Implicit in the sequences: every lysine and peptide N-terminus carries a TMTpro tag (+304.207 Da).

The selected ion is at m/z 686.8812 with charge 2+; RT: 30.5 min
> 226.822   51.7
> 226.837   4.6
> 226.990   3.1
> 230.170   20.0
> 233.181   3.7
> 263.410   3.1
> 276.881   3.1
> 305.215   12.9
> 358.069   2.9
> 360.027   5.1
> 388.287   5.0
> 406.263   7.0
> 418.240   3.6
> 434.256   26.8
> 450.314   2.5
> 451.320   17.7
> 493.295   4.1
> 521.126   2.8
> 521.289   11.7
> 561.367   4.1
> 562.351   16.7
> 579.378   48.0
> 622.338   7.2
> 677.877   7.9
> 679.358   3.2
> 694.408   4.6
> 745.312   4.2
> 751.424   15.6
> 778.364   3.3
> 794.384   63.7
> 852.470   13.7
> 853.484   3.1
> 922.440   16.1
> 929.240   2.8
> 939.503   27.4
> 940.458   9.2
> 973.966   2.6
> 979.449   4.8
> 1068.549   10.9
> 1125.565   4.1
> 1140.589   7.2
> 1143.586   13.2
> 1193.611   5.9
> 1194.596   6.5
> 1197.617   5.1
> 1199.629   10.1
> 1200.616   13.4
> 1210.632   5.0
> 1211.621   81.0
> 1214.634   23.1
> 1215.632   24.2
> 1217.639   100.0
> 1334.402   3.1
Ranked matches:
1. ESTGDQK, probability 99%
Mods: only the fixed ones
Theoretical neutral mass: 1371.7491 Da
Cleavages seen: 6 of 6
Protein match: Molybdopterin oxidoreductase, iron-sulfur binding subunit (hmoA, Q6MML9)
Protein's organism: Bdellovibrio bacteriovorus
Order not fixed by the main ion series: none
Peak annotations:
305.215  intact tag
406.263  a1
434.256  b1
451.320  y1
493.295  a2
521.289  b2
561.367  y2-H2O
562.351  y2-NH3
579.378  y2
622.338  b3
677.877  parent-H2O^2
679.358  b4
694.408  y3
751.424  y4
794.384  b5
852.470  y5
922.440  b6
939.503  y6

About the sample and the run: In terms of species, the sample is from Bdellovibrio bacteriovorus HD100. The sample: strain: HD100 and K-12 MG1655; material: cell pellet; genotype: wild type; medium: Ca/HEPES buffer. Digestion was done with trypsin. The experiment used Orbitrap Fusion Lumos as its mass spectrometer.